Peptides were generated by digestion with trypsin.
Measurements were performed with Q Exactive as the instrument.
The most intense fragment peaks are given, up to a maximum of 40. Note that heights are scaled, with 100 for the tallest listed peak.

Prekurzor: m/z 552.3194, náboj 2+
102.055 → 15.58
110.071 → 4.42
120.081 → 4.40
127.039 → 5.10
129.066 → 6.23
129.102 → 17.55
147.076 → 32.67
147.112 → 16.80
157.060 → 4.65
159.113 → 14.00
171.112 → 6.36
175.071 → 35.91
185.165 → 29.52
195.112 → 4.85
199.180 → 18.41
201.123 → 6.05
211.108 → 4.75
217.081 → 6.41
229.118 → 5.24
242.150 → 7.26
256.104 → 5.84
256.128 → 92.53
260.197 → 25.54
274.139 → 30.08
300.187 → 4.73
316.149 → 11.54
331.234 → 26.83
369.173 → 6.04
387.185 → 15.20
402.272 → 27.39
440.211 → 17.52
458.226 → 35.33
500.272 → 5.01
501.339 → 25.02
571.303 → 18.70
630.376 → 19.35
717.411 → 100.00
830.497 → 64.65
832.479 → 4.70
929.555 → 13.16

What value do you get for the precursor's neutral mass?
1102.624 Da, which is the difference m/z − 1.00728 multiplied by 2.

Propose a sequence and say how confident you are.
SSVLSEVAALK
Estimated confidence: very strong

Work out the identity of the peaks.
m/z 147.112: y1+
m/z 260.197: y2+
m/z 331.234: y3+
m/z 402.272: y4+
m/z 501.339: y5+
m/z 630.376: y6+
m/z 717.411: y7+
m/z 830.497: y8+
m/z 929.555: y9+
m/z 175.071: b2+
m/z 274.139: b3+
m/z 129.102: y1-H2O+
m/z 157.060: b2-H2O+
m/z 256.128: b3-H2O+
m/z 147.076: a2+
m/z 171.112: int(VA)
m/z 201.123: int(LS)
m/z 211.108: int(EV-H2O)
m/z 217.081: int(SE)
m/z 229.118: int(EV)
m/z 242.150: int(VAA)
m/z 316.149: int(SEV)
m/z 387.185: int(SEVA)
m/z 102.055: imm E

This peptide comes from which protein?
Probable beta-glucosidase btgE (btgE, Q4WC60, Aspergillus fumigatus), residues 326 to 336.

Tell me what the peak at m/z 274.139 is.
m/z 274.139 = b3+; the first 3 residues (SSV), charge 1+.